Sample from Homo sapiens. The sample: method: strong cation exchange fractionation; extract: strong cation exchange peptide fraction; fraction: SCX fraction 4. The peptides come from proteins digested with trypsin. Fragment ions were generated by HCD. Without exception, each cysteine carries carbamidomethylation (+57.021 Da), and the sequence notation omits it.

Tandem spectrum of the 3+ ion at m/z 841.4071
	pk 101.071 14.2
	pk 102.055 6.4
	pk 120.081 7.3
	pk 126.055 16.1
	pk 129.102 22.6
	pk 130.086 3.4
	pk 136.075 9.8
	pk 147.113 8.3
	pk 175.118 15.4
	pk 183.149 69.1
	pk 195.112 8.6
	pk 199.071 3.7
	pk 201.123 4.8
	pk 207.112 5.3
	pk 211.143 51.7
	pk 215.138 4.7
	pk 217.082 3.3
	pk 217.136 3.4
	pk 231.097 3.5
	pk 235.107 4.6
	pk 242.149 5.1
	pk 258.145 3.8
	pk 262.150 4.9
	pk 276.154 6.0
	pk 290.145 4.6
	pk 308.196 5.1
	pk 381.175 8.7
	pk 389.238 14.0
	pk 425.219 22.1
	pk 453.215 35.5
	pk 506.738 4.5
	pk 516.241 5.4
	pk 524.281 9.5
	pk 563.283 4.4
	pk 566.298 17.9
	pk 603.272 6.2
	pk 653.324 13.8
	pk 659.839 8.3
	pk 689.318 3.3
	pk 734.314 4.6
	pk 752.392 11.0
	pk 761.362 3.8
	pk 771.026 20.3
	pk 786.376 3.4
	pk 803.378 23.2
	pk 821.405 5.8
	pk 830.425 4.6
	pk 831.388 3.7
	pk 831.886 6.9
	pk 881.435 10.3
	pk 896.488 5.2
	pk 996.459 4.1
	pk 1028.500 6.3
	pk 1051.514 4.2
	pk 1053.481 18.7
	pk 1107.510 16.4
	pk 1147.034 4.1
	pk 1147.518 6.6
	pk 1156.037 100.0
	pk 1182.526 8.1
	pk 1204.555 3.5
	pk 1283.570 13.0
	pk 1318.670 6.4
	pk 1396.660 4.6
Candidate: LPPPADYNKEITEGDEVEVYSR with an M+1 precursor 90%
Elemental formula: C111H169N27O40; Theoretical neutral mass: 2520.2020 Da; Cleavages seen: 14 of 21; From protein: RNA-binding protein FXR2 (FXR2, P51116); Location: 59-80; Taxon: Homo sapiens; Order not shown by the fragments: P4-E10, V19-Y20
Annotation:
y1	175.12
y2	262.15
y4	524.28
y5	653.32
y6	752.39
y7	881.44
y8	996.46
y9	1053.48
y10	1182.53
y11	1283.57
y12	1396.66
y19++	1107.51
y20++	1156.04
y20+++	771.03
y21++	1204.56
y21+++	803.38
b2	211.14
b3	308.20
b10++	563.28
y20-H2O++	1147.03
y20-NH3++	1147.52
a2	183.15
internal PP	195.11
internal IT	215.14
internal TE	231.10
internal KE	258.15
internal PPAD	381.18
imm. E	102.06
imm. Y	136.08